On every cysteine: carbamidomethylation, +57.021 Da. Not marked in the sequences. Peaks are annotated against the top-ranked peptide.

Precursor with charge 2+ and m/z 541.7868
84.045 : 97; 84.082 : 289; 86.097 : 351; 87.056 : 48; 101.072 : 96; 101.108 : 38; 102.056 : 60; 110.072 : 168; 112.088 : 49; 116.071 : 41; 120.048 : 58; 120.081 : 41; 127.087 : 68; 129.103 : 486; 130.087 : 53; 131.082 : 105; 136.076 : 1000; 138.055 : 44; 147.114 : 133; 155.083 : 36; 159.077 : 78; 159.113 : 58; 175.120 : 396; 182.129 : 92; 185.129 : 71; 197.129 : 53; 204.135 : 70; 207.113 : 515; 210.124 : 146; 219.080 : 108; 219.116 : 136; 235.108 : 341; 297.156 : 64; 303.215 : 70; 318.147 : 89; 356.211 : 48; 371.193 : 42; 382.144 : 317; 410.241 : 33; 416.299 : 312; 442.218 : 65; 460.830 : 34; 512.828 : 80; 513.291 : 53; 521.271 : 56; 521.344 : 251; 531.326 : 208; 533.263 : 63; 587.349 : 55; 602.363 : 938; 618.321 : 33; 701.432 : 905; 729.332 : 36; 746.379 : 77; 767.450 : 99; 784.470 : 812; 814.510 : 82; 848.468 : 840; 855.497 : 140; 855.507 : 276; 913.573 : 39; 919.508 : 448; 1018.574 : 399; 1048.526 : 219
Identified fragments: 136.076 = immonium Y, 602.363 = y5, 701.432 = y6, 848.468 = y7, 784.470 = y7-CH4SO, 207.113 = a2, 919.508 = y8, 175.120 = y1, 86.097 = immonium L/I, 235.108 = b2, 382.144 = b3, 416.299 = y3, 84.082 = immonium K-NH3, 855.507 = y8-CH4SO, 531.326 = y4, 219.080 = internal AM[Oxidation], 318.147 = b3-CH4SO, 303.215 = y2, 112.088 = immonium R-NH3, 101.108 = immonium K
Potential peptides: {"YAM[Oxidation]VADIKR": 0.99}
PTMs: oxidation on M3
Formula: C47H79N13O14S
Calculated monoisotopic mass: 1081.5590 Da
Share of listed intensity explained: 66%
Bonds covered: 8 of 8
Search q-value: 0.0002
Observed mass: 1081.559 Da
Order not shown by the fragments: none

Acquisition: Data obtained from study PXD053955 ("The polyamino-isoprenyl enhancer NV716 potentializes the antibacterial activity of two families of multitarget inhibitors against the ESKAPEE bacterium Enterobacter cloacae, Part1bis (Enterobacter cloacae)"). The specimen is from Enterobacter cloacae. Recorded for this sample: strain: ATCC 23355; material: cell lysate; extract: streptavidin enrichment of click-labelled proteins. The digesting enzyme was trypsin. The data come from Q Exactive Plus. Fragments with a clear isotope pattern were recalculated as singly charged ions.